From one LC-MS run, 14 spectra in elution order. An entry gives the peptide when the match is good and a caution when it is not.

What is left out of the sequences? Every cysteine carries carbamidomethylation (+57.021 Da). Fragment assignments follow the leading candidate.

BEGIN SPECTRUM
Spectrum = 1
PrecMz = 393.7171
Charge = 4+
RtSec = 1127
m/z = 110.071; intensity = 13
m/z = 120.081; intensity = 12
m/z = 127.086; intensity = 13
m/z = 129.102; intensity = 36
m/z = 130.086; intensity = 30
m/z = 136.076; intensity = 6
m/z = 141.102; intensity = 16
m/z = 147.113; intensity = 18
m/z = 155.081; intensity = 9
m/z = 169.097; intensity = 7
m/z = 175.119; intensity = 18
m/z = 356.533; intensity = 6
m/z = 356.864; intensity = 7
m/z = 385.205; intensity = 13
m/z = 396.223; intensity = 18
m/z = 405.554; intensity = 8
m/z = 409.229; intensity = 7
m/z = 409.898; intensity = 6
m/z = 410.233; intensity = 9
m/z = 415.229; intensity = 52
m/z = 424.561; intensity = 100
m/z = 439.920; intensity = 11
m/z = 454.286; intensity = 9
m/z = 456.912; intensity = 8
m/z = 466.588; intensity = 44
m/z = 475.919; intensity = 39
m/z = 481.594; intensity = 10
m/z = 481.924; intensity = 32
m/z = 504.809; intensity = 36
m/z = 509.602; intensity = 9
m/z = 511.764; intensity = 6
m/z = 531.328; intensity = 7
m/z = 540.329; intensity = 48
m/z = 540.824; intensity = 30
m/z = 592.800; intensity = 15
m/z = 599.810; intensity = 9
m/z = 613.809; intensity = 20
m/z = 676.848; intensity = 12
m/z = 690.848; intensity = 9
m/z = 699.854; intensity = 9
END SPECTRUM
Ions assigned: no ion series assigned
First choice: unidentified
Neutral mass: 1570.839 Da

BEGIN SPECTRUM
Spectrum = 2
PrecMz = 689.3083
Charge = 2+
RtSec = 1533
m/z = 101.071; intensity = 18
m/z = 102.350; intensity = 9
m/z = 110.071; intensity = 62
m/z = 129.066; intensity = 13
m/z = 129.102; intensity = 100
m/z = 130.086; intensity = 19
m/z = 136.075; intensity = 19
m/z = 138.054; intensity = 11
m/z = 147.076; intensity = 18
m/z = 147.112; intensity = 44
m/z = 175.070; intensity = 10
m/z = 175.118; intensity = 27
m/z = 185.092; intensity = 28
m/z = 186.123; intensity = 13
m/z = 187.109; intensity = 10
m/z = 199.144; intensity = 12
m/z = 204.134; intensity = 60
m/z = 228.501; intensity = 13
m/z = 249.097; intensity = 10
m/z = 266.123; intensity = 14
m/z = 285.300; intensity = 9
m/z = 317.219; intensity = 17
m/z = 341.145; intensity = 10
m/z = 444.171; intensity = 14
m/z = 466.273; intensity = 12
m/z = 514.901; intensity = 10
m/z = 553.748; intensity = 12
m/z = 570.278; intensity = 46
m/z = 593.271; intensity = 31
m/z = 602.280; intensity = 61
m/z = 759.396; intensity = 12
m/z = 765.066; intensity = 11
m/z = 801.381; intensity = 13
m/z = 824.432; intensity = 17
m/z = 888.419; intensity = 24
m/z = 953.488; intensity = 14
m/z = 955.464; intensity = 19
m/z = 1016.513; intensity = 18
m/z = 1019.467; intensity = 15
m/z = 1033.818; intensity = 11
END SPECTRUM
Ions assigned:
147.112  y1 +K
204.134  y2 +G
317.219  y3 +L
801.381  y7
888.419  y8 +S
1019.467  y9 +M
553.748  y10^2+ +S
602.280  y11^2+ +P
175.070  b2 +SS
129.102  y1-H2O
130.086  y1-NH3
186.123  y2-H2O
187.109  y2-NH3
955.464  y9-CH4SO
570.278  y11-CH4SO^2+
593.271  y11-H2O^2+
341.145  b4-H2O
147.076  a2
185.092  int. SP
110.071  immonium H
First choice: SSPSMSHM(ox)EALGK [0.95]
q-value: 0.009 | Neutral mass: 1376.602 Da

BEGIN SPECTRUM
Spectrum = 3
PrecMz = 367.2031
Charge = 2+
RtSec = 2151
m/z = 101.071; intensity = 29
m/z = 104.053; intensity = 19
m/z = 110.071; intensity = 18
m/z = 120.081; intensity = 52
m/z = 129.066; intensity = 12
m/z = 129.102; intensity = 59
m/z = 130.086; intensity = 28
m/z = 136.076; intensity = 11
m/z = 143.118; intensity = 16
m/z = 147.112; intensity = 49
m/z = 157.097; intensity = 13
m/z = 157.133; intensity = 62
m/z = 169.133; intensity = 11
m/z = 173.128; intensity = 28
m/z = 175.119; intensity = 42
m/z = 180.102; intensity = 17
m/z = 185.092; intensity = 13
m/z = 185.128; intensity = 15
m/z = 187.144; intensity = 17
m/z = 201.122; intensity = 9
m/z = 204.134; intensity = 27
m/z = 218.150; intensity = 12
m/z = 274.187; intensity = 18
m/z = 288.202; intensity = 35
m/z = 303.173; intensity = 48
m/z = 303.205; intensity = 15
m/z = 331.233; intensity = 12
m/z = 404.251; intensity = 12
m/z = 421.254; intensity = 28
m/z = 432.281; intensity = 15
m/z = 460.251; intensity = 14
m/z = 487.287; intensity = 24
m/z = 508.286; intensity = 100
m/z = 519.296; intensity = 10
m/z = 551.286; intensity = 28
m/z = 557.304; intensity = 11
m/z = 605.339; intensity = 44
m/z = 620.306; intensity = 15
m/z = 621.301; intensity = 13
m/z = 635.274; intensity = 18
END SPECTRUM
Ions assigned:
175.119  y1 +R
274.187  y2 +V
421.254  y3 +F
508.286  y4 +S
605.339  y5 +P
303.173  y5^2+
129.066  b2 +GA
101.071  a2
120.081  immonium F
First choice: GAPSFVR [0.85]
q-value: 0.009 | Neutral mass: 732.392 Da

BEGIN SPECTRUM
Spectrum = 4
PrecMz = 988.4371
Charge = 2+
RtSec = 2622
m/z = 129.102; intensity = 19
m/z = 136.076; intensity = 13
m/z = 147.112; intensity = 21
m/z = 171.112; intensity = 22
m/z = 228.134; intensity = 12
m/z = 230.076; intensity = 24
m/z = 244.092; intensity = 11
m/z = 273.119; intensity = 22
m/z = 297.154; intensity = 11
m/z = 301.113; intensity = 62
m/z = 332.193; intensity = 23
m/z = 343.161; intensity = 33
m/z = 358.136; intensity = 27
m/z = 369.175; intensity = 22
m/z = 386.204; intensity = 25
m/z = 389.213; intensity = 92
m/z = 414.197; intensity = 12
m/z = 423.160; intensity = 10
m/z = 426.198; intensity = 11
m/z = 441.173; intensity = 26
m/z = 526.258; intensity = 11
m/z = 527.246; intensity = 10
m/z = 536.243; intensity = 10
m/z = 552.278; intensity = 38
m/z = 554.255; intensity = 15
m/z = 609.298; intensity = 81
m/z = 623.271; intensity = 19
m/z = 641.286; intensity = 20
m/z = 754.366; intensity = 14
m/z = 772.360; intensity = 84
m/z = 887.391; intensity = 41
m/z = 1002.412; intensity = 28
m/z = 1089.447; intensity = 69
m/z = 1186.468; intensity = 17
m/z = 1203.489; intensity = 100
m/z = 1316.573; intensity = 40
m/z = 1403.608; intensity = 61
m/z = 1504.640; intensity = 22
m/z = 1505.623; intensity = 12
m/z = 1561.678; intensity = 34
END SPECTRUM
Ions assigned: no ion series assigned
First choice: unidentified
Neutral mass: 1974.860 Da

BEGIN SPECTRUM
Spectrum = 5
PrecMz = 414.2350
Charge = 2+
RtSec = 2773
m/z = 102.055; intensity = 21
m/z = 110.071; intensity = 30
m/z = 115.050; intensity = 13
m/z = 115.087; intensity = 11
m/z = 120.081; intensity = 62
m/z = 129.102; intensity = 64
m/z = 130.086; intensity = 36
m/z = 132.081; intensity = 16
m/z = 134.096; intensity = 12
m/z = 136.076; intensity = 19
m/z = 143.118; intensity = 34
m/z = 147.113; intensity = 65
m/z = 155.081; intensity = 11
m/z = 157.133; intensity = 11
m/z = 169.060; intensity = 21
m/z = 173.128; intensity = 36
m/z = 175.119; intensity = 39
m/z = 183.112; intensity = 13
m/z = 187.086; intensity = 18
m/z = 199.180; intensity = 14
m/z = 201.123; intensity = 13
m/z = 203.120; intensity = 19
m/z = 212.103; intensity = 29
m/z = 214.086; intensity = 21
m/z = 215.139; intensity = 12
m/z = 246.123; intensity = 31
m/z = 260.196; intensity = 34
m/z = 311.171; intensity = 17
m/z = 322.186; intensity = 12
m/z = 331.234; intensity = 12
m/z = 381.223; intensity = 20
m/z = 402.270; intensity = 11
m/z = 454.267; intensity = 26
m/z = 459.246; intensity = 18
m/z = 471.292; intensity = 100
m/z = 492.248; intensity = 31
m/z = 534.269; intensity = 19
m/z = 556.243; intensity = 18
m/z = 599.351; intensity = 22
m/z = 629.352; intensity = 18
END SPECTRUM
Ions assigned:
147.113  y1 +K
260.196  y2 +L
471.292  y4 +NP
129.102  y1-H2O
130.086  y1-NH3
454.267  y4-NH3
102.055  a1
215.139  a2
First choice: ELNNPLK [0.40]
Neutral mass: 826.455 Da

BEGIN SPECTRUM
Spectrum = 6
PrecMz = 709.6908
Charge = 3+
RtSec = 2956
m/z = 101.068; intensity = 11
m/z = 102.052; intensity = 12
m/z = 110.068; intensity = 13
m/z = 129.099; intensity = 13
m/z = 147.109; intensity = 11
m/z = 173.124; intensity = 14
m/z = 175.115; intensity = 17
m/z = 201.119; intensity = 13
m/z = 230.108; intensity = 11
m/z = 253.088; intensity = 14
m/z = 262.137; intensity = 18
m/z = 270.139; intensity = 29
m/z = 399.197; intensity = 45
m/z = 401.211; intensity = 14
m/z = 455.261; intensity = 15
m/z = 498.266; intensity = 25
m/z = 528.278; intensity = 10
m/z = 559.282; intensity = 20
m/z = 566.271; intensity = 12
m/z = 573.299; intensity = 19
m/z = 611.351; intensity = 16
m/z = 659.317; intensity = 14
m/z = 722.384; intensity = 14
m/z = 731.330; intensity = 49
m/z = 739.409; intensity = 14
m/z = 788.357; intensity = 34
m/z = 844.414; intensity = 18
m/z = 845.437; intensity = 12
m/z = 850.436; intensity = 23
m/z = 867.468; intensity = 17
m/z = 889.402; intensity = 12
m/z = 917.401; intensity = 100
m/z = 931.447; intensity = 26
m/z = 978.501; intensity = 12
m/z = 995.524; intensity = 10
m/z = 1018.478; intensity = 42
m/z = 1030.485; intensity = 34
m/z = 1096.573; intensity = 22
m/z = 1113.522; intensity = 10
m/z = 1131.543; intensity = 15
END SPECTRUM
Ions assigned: no ion series assigned
First choice: no confident match
Neutral mass: 2126.051 Da

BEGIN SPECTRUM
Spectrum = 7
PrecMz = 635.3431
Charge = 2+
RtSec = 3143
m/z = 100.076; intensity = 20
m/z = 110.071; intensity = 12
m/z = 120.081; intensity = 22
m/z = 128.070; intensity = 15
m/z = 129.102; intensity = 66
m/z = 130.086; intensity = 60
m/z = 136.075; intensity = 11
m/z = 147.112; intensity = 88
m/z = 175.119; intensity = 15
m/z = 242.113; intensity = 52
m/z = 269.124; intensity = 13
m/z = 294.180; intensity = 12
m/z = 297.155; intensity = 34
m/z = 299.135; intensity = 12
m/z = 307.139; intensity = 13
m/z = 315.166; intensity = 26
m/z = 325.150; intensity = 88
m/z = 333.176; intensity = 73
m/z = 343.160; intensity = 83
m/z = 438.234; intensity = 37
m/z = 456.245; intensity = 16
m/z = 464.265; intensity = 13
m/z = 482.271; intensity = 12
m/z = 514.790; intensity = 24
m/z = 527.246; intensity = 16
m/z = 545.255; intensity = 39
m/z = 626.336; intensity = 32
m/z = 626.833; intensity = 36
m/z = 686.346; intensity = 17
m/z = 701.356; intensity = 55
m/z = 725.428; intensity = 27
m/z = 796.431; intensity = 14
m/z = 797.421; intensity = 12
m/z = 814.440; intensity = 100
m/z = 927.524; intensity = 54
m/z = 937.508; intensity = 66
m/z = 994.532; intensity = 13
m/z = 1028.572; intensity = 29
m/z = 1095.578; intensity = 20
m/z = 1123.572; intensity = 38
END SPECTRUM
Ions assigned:
147.112  y1 +K
994.532  b8
1123.572  b9 +E
129.102  y1-H2O
130.086  y1-NH3
1095.578  a9
626.336  p-H2O^2+
626.833  p-NH3^2+
First choice: KEERPPEKEK [0.35]
Neutral mass: 1268.672 Da

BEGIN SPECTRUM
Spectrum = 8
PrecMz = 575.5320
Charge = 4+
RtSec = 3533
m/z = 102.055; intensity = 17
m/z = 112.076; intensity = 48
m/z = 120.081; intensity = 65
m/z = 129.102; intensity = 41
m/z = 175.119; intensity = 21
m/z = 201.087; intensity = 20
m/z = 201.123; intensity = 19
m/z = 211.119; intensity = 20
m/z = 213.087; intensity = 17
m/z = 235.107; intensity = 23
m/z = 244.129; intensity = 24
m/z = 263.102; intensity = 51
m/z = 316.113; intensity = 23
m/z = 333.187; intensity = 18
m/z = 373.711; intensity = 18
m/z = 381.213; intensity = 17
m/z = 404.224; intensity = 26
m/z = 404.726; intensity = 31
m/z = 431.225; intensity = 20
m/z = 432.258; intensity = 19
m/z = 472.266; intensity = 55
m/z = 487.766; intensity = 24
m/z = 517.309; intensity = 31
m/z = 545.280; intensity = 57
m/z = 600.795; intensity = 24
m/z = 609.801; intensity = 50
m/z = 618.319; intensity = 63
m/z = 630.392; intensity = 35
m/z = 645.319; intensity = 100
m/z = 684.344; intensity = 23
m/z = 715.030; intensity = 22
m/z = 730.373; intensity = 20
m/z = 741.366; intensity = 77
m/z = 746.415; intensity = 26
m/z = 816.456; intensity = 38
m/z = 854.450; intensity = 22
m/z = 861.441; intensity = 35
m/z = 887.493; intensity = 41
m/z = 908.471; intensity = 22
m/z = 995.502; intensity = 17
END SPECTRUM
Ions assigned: no ion series assigned
First choice: none found
Neutral mass: 2298.099 Da

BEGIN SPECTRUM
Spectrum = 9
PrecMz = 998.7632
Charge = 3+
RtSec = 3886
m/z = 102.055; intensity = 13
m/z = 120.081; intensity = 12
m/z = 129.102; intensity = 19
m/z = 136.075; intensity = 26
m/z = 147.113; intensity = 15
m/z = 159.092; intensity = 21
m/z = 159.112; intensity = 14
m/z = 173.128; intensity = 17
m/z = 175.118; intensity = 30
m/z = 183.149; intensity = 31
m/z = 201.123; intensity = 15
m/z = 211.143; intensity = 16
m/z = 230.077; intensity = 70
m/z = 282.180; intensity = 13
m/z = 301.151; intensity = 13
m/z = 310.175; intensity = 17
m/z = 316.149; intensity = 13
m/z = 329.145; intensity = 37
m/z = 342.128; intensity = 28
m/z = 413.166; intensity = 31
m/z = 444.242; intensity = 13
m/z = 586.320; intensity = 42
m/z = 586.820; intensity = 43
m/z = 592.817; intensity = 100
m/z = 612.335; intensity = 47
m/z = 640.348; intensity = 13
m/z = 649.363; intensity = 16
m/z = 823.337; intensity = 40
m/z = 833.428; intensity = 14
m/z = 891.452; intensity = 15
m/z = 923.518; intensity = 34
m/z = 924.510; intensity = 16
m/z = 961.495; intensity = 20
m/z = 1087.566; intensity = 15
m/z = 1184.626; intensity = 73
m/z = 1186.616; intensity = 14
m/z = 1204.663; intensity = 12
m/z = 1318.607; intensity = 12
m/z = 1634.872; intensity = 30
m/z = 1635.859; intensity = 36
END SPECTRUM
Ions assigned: no ion series assigned
First choice: not identified
Neutral mass: 2993.268 Da

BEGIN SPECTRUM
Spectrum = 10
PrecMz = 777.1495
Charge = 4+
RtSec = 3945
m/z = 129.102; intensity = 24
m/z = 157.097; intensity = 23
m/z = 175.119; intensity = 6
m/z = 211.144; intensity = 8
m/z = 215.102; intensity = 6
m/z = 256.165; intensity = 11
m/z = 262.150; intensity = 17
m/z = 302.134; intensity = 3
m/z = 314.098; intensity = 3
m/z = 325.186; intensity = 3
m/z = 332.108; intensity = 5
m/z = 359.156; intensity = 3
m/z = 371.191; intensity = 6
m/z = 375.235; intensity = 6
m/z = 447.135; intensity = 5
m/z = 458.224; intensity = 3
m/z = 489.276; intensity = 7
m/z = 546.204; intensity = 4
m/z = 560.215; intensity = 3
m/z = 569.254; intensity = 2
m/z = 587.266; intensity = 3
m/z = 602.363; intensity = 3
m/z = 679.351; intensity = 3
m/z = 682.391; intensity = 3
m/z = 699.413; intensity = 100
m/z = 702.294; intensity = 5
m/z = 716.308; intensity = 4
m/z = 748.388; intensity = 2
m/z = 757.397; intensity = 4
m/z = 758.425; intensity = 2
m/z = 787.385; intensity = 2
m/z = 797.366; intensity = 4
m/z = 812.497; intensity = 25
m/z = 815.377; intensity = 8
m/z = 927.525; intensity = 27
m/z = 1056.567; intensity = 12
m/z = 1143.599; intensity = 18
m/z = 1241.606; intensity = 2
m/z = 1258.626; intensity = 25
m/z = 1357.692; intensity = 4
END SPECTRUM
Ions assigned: no ion series assigned
First choice: unidentified
Neutral mass: 3104.569 Da

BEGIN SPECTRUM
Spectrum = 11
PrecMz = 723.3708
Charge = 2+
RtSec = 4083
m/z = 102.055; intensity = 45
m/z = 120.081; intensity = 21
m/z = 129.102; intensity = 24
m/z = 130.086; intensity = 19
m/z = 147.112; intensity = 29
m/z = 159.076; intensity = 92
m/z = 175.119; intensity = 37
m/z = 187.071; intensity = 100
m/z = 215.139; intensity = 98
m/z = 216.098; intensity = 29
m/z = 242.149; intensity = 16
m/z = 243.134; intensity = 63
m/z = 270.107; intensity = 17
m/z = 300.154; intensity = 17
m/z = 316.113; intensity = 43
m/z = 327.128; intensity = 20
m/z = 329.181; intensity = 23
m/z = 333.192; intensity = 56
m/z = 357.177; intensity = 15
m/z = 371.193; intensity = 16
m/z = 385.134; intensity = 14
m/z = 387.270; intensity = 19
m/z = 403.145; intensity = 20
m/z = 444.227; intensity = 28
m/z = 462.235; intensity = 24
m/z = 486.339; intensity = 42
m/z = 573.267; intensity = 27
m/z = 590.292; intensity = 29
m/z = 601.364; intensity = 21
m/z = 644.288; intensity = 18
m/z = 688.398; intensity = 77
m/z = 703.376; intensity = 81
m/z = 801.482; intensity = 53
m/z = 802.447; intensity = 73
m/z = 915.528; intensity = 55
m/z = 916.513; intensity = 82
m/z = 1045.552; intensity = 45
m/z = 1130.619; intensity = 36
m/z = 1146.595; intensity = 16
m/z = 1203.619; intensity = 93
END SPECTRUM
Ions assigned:
147.112  y1 +K
333.192  y2 +W
462.235  y3 +E
590.292  y4 +Q
703.376  y5 +L
802.447  y6 +V
915.528  y7 +L
1130.619  y9 +SQ
187.071  b2 +DA
316.113  b3 +E
403.145  b4 +S
644.288  b6 +QL
129.102  y1-H2O
130.086  y1-NH3
444.227  y3-H2O
573.267  y4-NH3
385.134  b4-H2O
159.076  a2
216.098  int. SQ
242.149  int. QL
329.181  int. SQL
371.193  int. LQE
102.055  immonium E
First choice: DAESQLVLQEWK [0.99]
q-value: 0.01 | Neutral mass: 1444.727 Da
Likely interfering peptide: LEGTEDLSDVLVR (2+), giving y1 175.119, b2 243.134, b3 300.154, y3 387.270, y4 486.339, y5 601.364, y6 688.398, y7 801.482, y8 916.513, y9 1045.552, y10 1146.595, y11 1203.619

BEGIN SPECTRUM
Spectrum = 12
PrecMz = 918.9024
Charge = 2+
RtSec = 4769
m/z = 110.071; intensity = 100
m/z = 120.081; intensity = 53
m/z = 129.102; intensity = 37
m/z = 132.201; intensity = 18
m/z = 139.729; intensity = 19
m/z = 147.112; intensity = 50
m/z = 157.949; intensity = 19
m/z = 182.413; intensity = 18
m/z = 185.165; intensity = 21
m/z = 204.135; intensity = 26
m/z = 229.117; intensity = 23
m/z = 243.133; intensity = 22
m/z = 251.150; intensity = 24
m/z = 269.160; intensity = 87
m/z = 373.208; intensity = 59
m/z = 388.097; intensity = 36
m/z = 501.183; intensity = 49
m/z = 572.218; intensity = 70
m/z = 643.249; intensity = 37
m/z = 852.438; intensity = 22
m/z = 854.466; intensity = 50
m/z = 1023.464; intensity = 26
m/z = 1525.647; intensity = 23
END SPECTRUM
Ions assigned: no ion series assigned
First choice: unknown
Neutral mass: 1835.790 Da

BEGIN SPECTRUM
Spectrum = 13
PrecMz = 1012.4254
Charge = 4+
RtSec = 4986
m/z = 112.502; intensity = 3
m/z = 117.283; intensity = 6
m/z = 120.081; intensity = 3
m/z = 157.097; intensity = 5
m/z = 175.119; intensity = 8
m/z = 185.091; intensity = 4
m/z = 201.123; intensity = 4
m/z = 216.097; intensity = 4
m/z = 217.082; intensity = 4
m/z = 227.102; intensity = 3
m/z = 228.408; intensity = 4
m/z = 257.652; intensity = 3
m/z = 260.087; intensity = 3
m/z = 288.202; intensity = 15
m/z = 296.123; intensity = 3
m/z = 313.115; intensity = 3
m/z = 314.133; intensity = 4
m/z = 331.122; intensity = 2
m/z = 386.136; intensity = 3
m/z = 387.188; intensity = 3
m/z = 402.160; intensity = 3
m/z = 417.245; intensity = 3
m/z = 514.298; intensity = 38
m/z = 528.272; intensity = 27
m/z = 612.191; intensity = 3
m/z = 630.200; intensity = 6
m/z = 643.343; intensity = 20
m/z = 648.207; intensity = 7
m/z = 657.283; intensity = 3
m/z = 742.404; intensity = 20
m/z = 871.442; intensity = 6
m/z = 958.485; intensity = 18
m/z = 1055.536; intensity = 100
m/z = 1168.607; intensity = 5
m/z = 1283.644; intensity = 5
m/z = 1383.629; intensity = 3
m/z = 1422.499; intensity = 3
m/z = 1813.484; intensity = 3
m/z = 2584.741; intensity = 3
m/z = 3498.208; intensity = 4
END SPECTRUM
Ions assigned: no ion series assigned
First choice: unidentified
Neutral mass: 4045.672 Da

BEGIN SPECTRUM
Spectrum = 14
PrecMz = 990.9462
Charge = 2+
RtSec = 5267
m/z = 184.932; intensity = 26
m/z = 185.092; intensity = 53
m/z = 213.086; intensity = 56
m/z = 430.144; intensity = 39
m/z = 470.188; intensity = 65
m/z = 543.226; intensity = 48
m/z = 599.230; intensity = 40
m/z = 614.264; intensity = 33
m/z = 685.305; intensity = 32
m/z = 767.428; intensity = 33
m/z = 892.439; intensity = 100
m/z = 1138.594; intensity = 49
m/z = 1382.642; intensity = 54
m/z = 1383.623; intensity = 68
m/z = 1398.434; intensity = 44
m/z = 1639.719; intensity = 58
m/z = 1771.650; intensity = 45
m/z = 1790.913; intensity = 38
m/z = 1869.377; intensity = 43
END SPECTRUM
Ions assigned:
892.439  y7
1138.594  y9 +FV
1382.642  y11 +DE
213.086  b2 +DP
470.188  b5 +EGA
599.230  b6 +E
185.092  a2
First choice: DPEGAEDEFVTSIETWR [0.85]
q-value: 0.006 | Neutral mass: 1979.878 Da

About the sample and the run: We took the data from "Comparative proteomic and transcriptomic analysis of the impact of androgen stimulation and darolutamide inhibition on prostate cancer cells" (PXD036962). The sample material stems from Homo sapiens. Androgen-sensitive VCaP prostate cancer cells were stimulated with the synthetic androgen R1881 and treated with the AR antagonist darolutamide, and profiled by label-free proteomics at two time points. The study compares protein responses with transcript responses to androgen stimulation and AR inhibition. The sample: strain: VCaP; material: prostate cancer cell line. Digestion protease: trypsin. Acquisition: HCD on Q Exactive Plus.